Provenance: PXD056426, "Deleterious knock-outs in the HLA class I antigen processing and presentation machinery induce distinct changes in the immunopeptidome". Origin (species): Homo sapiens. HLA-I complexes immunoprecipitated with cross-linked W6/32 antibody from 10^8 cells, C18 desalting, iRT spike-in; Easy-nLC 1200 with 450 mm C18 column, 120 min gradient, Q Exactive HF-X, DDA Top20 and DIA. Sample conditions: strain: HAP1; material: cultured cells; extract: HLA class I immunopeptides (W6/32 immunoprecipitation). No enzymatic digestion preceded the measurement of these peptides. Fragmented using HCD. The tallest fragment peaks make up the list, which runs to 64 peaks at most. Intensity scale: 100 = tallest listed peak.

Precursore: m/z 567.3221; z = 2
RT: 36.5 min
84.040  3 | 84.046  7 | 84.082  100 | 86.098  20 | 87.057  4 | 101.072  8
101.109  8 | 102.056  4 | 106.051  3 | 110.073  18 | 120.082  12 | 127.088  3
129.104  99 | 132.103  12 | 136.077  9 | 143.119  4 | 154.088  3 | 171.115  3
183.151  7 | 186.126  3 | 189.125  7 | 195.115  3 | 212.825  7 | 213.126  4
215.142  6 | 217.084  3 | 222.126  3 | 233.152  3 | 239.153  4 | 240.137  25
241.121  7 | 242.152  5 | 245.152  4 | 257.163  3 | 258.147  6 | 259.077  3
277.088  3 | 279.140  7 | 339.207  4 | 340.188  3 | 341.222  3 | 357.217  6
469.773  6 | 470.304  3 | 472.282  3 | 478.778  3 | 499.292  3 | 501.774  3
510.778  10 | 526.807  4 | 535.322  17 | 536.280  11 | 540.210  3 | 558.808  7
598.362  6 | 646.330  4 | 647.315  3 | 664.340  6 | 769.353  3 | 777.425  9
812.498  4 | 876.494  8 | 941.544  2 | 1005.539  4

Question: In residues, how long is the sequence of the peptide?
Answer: A total of 9 residues.

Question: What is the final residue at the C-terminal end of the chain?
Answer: That is leucine or isoleucine (L/I).

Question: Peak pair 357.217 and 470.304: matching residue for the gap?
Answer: A difference of 113.087 is observed; it matches leucine or isoleucine (L/I), residue mass 113.084.

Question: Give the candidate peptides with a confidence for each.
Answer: KEVLQKEM(ox)L
Posterior probability: 0.99
Runners-up: nothing close

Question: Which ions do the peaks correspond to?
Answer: 84.08 is imm K-NH3; 240.14 is b2-H2O; 86.10 is imm L/I; 535.32 is p-CH4SO 2+; 132.10 is y1; 536.28 is y4; 777.43 is y6; 101.07 is imm Q; 101.11 is a1; 876.49 is y7; 84.05 is imm E-H2O; 279.14 is y2; 241.12 is b2-NH3; 558.81 is p-NH3 2+; 357.22 is b3; 598.36 is b5; 258.15 is b2; 664.34 is y5; 215.14 is y2-CH4SO; 812.50 is y7-CH4SO; 102.06 is imm E; 1005.54 is y8; 339.21 is b3-H2O; 646.33 is y5-H2O; 470.30 is b4; 647.32 is y5-NH3; 472.28 is y4-CH4SO; 499.29 is LQKE internal; 340.19 is b3-NH3; 341.22 is VLQ internal; 501.77 is b8 2+; 941.54 is y8-CH4SO

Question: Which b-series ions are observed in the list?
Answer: b2, b3, b4, b5 and b8.